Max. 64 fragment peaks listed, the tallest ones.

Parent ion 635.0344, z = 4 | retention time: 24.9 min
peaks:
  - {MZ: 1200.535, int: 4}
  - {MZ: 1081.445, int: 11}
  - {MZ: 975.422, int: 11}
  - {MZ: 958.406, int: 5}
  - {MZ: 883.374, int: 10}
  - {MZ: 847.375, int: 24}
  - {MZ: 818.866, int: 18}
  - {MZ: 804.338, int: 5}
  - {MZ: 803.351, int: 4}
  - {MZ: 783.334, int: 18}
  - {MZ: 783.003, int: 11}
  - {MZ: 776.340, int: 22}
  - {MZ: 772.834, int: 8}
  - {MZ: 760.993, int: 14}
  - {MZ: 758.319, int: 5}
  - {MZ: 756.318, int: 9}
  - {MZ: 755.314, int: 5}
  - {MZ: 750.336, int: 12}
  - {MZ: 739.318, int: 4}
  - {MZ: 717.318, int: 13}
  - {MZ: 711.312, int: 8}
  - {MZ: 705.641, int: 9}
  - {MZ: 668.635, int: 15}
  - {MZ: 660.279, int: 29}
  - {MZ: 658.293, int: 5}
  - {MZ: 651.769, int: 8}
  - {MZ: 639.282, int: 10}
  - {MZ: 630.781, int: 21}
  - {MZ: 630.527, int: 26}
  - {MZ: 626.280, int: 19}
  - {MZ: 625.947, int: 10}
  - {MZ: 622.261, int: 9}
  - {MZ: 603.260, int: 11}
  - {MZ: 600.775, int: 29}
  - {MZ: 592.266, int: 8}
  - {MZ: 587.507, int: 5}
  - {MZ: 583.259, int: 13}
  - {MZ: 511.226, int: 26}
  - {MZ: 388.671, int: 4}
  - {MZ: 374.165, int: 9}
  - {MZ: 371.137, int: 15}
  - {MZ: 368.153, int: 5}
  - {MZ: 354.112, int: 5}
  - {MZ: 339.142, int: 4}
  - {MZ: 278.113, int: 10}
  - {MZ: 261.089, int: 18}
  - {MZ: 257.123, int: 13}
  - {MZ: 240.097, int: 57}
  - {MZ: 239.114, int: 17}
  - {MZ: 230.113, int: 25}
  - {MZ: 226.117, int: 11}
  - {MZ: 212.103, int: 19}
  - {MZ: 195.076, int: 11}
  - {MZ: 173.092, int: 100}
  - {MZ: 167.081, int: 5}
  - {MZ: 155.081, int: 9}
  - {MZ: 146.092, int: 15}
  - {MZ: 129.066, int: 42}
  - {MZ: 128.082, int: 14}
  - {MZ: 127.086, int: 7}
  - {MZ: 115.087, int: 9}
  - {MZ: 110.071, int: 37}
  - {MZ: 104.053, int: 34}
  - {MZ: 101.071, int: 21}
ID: QQMEQQQHGQNPQQAHQHSGGPG
Assignment confidence: confident
Mods: none
Chemical formula: C101H153N39O37S
Calculated monoisotopic mass: 2536.1010 Da
Intensity explained: 71%
Backbone bonds with an ion: 12 of 22
Precursor neutral mass: 2536.108 Da
Assignments: 173.092 is y2; 230.113 is y3; 374.165 is y5; 511.226 is y6; 639.282 is y7; 776.340 is y8; 388.671 is y8++; 847.375 is y9; 1200.535 is y12; 600.775 is y12++; 750.336 is y15++; 818.866 is y16++; 717.318 is y20+++; 760.993 is y21+++; 257.123 is b2; 155.081 is y2-H2O; 212.103 is y3-H2O; 622.261 is y7-NH3; 958.406 is y10-NH3; 592.266 is y12-NH3++; 239.114 is b2-H2O; 240.097 is b2-NH3; 371.137 is b3-NH3; 755.314 is b6-H2O; 883.374 is b7-H2O; 603.260 is b10-H2O++; 660.279 is b11-H2O++; 772.834 is b13-H2O++; 101.071 is a1; 630.527 is parent-H2O++++; 226.117 is int PQ; 261.089 is int ME; 339.142 is int HSGG; 104.053 is imm(M); 110.071 is imm(H); 630.781 is parent-H2O++++ 13C

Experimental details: Organism(s): Homo sapiens. The study asks how similar mesenchymal stem cells derived from human embryonic stem cells are to bone marrow-derived mesenchymal stem cells, using the parental embryonic stem cells as reference, by RNA-seq and SILAC proteomics. For proteomics, the three cell types were SILAC-labelled (light, medium, heavy) and mixed 1:1:1. Each mix was split into cytosolic, nuclear and chromatin-bound fractions in three replicates, and each was analysed in 12 peptide fractions. Sample details: material: cultured cells; method: SILAC triplex (light, medium, heavy), Q Exactive HCD DDA; mixed cell types: embryonic stem cells, embryonic stem cell-derived MSC, bone marrow-derived MSC; extract: nuclear protein fraction; fraction: 7. Precursor fragmentation: HCD.